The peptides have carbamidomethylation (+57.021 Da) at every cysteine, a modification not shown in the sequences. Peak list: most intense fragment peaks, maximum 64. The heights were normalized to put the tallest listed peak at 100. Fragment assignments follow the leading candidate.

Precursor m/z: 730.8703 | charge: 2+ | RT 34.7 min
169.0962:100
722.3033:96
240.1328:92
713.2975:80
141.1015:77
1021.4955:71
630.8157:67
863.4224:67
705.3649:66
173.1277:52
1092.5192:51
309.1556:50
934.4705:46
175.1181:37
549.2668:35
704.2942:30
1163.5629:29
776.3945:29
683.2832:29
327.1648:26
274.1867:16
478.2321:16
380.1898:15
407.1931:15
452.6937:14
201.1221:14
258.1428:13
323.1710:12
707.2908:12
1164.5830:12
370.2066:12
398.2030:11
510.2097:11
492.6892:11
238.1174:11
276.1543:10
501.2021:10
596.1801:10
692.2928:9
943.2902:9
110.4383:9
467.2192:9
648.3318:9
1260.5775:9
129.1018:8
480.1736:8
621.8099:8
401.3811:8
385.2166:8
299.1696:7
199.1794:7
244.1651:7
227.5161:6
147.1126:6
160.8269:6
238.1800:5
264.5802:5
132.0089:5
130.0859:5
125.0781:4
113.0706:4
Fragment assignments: 147.1126 y1+; 276.1543 y2+; 407.1931 y3+; 478.2321 y4+; 549.2668 y5+; 648.3318 y6+; 705.3649 y7+; 776.3945 y8+; 863.4224 y9+; 934.4705 y10+; 1021.4955 y11+; 1092.5192 y12+; 1163.5629 y13+; 630.8157 y14++; 201.1221 b2+; 129.1018 y1-H2O+; 130.0859 y1-NH3+; 258.1428 y2-H2O+; 380.1898 y8-NH3++; 621.8099 y14-H2O++; 173.1277 a2+; 141.1015 PA-CO internal; 169.0962 PA internal; 240.1328 PAA internal; 299.1696 AGVA internal; 327.1648 PAAS internal; 398.2030 PAASA internal
Proposed peptides: {"TVPAASASAGVAAMEK": "very strong"}
Modified residues: none | Elemental formula: C61H105N17O22S | Theoretical neutral mass: 1459.7341 Da | Precursor error: -5.5 ppm | Cleavages seen: 14 of 15 | Protein match: Histone H1t (H1-6, P22492) | Protein's organism: Homo sapiens

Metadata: The sample comes from Homo sapiens. Dissociation method: HCD.